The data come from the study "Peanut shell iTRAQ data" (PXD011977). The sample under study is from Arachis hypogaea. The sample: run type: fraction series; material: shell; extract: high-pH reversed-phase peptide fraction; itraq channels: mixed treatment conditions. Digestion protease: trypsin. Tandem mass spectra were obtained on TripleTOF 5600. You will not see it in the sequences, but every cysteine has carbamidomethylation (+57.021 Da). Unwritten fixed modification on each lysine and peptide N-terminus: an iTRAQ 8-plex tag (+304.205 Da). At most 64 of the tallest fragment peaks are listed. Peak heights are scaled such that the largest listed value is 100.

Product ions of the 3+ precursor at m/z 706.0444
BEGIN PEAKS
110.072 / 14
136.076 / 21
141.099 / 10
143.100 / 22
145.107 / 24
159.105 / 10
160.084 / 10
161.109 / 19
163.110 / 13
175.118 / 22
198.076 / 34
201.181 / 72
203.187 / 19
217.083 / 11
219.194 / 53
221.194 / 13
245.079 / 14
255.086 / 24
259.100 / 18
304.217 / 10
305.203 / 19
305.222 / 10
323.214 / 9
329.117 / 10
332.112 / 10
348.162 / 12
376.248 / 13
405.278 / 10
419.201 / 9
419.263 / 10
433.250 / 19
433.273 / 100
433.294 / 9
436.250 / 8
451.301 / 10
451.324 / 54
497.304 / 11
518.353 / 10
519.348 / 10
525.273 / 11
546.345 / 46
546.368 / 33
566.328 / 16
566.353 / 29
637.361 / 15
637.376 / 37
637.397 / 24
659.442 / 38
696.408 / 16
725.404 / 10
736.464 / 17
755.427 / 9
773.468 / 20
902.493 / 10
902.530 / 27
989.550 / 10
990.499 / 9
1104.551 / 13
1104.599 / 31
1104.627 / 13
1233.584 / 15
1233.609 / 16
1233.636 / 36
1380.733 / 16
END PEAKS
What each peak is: 332.112 -> int ESN[Deamidated], 405.278 -> a1, 433.250 -> y5-H2O++, 433.273 -> b1, 451.324 -> y1, 518.353 -> a2, 546.345 -> b2, 566.353 -> y2, 637.376 -> y3, 659.442 -> b3, 736.464 -> y4, 773.468 -> b4, 902.530 -> b5, 989.550 -> b6, 1104.599 -> b7, 1233.636 -> b8
Peptide call: QLLNESN[Deamidated]EFVADK, probability 0.98
Modified residues: deamidation on N7 | Calculated mass: 2115.1309 Da | Matched intensity: 38% | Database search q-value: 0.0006